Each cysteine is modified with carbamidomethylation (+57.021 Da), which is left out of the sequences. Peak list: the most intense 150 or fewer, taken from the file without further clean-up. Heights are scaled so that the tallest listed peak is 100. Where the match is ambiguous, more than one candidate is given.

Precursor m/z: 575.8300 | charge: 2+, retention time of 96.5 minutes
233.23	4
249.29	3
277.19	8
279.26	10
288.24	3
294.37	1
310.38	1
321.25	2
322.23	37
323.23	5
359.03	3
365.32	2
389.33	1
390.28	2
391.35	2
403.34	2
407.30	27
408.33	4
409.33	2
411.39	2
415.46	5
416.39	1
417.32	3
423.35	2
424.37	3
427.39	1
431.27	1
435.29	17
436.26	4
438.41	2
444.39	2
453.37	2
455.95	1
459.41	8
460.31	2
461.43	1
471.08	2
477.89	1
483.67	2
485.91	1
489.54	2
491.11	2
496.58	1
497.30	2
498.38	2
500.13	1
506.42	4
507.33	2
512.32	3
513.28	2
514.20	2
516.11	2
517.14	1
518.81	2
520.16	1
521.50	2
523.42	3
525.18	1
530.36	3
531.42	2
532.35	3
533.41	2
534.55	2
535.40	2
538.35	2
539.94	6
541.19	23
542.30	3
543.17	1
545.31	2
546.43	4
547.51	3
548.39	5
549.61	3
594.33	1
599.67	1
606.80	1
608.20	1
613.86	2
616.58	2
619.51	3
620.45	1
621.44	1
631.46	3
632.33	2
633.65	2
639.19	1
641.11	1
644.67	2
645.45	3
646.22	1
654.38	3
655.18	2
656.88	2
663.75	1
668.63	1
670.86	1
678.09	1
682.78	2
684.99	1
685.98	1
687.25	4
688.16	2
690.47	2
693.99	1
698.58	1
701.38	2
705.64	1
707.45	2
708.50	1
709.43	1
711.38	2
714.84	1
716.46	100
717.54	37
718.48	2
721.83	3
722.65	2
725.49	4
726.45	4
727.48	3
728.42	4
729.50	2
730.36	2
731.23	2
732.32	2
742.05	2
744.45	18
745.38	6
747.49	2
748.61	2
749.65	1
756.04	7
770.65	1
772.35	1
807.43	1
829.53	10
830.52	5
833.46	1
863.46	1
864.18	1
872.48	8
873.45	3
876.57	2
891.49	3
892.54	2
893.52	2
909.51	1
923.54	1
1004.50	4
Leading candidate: TGYLPLVKPY (99%)
Explained intensity: 51% | Species: Drosophila melanogaster | Neutral mass: 1149.645 Da | Order not fixed by the main ion series: T1-Y3, P9-Y10
What each peak is: {"279.26": "y2", "407.30": "y3", "506.42": "y4", "619.51": "y5", "716.46": "y6", "829.53": "y7", "322.23": "b3", "435.29": "b4", "532.35": "b5", "645.45": "b6", "744.45": "b7", "872.48": "b8", "390.28": "y3-17", "417.32": "b4-18", "408.33": "y3 isotope", "436.26": "b4 isotope", "507.33": "y4 isotope", "620.45": "y5 isotope", "717.54": "y6 isotope", "745.38": "b7 isotope", "830.52": "y7 isotope", "873.45": "b8 isotope"}

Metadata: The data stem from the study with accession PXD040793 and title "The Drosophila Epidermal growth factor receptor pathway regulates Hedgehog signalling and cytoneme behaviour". The sample is from Drosophila melanogaster. The sample: material: whole larvae; genotype: act-Gal4, Gal80ts > UAS-Ihog-RFP; treatment: RFP-Trap pull-down of Ihog-RFP; time: 18 h transgene expression; extract: RFP-Trap immunoprecipitate. The peptides come from proteins digested with trypsin. MS instrument: LTQ Orbitrap Velos | fragmentation: CID. Fragments were measured at unit resolution, so match them within 0.5 m/z.